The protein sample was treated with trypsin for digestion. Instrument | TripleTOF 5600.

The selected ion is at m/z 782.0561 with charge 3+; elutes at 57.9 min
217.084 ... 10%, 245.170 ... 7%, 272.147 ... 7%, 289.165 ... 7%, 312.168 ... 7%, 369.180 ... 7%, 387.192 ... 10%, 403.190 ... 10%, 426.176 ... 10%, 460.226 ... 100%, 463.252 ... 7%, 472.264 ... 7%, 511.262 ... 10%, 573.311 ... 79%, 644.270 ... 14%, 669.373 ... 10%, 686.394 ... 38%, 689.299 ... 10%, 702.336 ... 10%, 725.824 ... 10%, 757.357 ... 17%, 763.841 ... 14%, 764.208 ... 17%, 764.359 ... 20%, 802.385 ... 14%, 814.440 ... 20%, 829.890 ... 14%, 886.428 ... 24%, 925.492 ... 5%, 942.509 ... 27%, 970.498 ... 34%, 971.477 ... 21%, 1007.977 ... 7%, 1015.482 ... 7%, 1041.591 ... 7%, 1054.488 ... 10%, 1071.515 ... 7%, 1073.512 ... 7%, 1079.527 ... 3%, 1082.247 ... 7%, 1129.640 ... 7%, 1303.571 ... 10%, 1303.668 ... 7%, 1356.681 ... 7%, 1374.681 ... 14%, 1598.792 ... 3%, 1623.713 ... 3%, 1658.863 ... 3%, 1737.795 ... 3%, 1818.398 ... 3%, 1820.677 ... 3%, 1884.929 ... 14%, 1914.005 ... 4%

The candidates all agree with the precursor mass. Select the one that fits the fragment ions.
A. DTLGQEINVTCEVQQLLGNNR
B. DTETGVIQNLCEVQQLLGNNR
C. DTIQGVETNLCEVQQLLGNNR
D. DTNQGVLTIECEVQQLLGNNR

Choice A, DTLGQEINVTCEVQQLLGNNR.

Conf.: high, 99%
Assignments: 289.165 [y2 +NR], 460.226 [y4 +GN], 573.311 [y5 +L], 686.394 [y6 +L], 814.440 [y7 +Q], 942.509 [y8 +Q], 1041.591 [y9 +V], 1374.681 [y12 +TCE], 217.084 [b2 +DT], 387.192 [b4 +LG], 970.498 [b9], 1071.515 [b10 +T], 1303.571 [b12 +CE], 1884.929 [b17], 669.373 [y6-17], 925.492 [y8-17], 463.252 [y8-17(2+)], 1356.681 [y12-18], 369.180 [b4-18], 1054.488 [b10-17]